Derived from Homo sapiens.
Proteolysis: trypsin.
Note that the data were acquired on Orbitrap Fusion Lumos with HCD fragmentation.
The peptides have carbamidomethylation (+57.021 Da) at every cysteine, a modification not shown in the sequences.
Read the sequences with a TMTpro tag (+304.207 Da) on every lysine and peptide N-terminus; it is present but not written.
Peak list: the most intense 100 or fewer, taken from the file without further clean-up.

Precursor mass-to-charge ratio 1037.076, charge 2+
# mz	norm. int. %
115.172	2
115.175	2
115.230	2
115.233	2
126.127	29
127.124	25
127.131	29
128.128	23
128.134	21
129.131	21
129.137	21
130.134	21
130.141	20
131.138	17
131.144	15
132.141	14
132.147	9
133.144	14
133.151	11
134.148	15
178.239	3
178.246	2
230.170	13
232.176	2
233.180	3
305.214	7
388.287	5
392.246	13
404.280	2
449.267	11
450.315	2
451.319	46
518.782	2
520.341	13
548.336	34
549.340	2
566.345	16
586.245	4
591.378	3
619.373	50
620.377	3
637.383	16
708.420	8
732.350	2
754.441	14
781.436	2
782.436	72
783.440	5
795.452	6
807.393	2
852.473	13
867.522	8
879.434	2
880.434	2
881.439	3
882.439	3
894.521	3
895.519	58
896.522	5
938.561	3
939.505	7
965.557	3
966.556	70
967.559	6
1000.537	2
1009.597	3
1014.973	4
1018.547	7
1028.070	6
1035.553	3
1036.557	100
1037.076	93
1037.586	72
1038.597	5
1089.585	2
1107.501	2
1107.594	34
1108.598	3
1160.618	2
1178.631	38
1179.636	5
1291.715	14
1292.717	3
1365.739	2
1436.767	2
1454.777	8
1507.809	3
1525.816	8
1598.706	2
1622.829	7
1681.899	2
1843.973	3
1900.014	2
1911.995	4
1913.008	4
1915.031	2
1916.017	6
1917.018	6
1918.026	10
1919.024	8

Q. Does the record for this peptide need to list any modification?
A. No reportable modification.

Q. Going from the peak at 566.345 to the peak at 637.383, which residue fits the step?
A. A gap of 71.038 fits alanine (A), residue mass 71.037.

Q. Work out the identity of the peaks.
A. 451.32 y1 +K; 566.35 y2 +D; 637.38 y3 +A; 708.42 y4 +A; 795.45 y5 +S; 852.47 y6 +G; 939.51 y7 +S; 518.78 y8(2+) +P; 1107.59 y9 +A; 1178.63 y10 +A; 1291.72 y11 +I; 1454.78 y12 +Y; 1525.82 y13 +A; 1681.90 y15 +GV; 392.25 b1 +S; 449.27 b2 +G; 548.34 b3 +V; 619.37 b4 +A; 782.44 b5 +Y; 895.52 b6 +I; 966.56 b7 +A; 1365.74 b12; 1436.77 b13 +A; 1507.81 b14 +A; 1622.83 b15 +D; 1018.55 y8-H2O; 1089.59 y9-H2O; 1160.62 y10-H2O; 520.34 a3; 591.38 a4; 754.44 a5; 867.52 a6; 938.56 a7; 1028.07 prec-H2O(2+); 1037.08 prec(2+); 305.21 tag ion; 126.13 reporter ion; 127.12 reporter ion; 127.13 reporter ion; 128.13 reporter ion; 128.13 reporter ion; 129.13 reporter ion; 129.14 reporter ion; 130.13 reporter ion; 130.14 reporter ion; 131.14 reporter ion; 131.14 reporter ion; 132.14 reporter ion; 132.15 reporter ion; 133.14 reporter ion; 133.15 reporter ion; 134.15 reporter ion; 549.34 b3 13C; 620.38 b4 13C; 783.44 b5 13C; 896.52 b6 13C; 967.56 b7 13C; 1037.59 prec(2+) 13C; 1108.60 y9 13C; 1179.64 y10 13C; 1292.72 y11 13C

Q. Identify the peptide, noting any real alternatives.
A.
* SGVAYIAAPSGSAADK - 99%

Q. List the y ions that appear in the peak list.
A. y1, y2, y3, y4, y5, y6, y7, y8, y9, y10, y11, y12, y13 and y15.

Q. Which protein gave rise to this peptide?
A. Bifunctional purine biosynthesis protein ATIC (ATIC, P31939), residues 554 to 569.